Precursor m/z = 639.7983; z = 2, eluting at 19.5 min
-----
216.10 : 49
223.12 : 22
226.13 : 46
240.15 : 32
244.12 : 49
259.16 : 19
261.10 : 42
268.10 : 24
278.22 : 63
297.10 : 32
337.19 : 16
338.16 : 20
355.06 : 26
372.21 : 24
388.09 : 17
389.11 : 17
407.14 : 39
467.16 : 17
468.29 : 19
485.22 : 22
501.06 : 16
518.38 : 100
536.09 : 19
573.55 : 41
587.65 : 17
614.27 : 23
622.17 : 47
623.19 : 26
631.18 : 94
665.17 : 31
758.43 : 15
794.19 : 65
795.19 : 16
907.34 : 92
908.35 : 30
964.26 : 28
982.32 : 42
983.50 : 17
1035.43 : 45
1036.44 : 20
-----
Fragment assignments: y2 (278.22), y3 (407.14), y4 (536.09), y5 (665.17), y6 (794.19), y7 (907.34), y8 (1035.43), y8²⁺ (518.38), b2 (244.12), b3 (372.21), b4 (485.22), b5 (614.27), b2-H2O (226.13), b3-NH3 (355.06), b4-H2O (467.16), b4-NH3 (468.29), a2 (216.10), p-H2O²⁺ (631.18), y6 isotope (795.19), y7 isotope (908.35), y8 isotope (1036.44)
Peptide matches:
  NEKLEEEEMK (high, 99%)
Chemical formula: C52H87N13O22S
Theoretical neutral mass: 1277.5809 Da
Mass error: +0.9 ppm
Backbone bonds with an ion: 7 of 9
Protein: Phenylalanine--tRNA ligase alpha subunit (pheS, P17921)
Residues: 76-85
Precursor neutral mass: 1277.582 Da
Order taken from the database: N1-E2, M9-K10

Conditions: The biological source of the sample is Bacillus subtilis subsp. subtilis NCIB 3610 = ATCC 6051 = DSM 10. Conditions of this sample: strain: NCIB 3610; material: pellicle biofilm cells; time: 28 h. For digestion, trypsin was used. The experiment used HCD for fragmentation. Expect fragment mass errors of up to 0.5 m/z.